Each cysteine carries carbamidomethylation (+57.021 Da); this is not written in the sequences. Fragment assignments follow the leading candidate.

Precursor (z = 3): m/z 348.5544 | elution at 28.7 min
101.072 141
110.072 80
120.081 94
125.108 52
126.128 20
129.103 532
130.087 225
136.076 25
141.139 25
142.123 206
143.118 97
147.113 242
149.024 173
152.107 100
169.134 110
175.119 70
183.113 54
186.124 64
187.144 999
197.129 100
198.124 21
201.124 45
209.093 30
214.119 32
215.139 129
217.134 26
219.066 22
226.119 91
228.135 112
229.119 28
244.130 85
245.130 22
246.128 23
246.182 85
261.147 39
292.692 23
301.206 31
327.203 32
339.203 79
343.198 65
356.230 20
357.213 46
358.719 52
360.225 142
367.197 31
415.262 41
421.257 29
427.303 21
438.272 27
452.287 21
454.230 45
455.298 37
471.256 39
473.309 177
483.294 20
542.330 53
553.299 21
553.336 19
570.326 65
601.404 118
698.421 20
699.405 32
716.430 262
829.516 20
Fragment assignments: y1 +K at 147.113, y2 +V at 246.182, y3 +N at 360.225, y4 +L at 473.309, y5 +K at 601.404, y5++ at 301.206, y6 +D at 716.430, y6++ at 358.719, y7 +L at 829.516, y7++ at 415.262, b2 +LT at 215.139, y1-H2O at 129.103, y1-NH3 at 130.087, y3-NH3 at 343.198, y4-H2O at 455.298, y5-NH3++ at 292.692, y6-H2O at 698.421, y6-NH3 at 699.405, b2-H2O at 197.129, b5-H2O at 553.336, a2 at 187.144, int(NV-CO) at 186.124, int(LD-CO) at 201.124, int(NV) at 214.119, int(LN) at 228.135, int(LD) at 229.119, int(DK) at 244.130, int(LNV) at 327.203, int(KLN) at 356.230, int(LDK) at 357.213, int(DKLN) at 471.256
Peptide call: LTLDKLNVK - 0.99
Chemical formula: C47H86N12O14; Mass error: +2.6 ppm; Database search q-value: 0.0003; Order not fixed by the main ion series: L1-T2

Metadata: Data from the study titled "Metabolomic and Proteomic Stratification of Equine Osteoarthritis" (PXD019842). In terms of species, the sample is from Equus caballus. Recorded for this sample: material: synovial fluid; extract: native (no depletion). For digestion, trypsin was used. Instrument used: Q Exactive.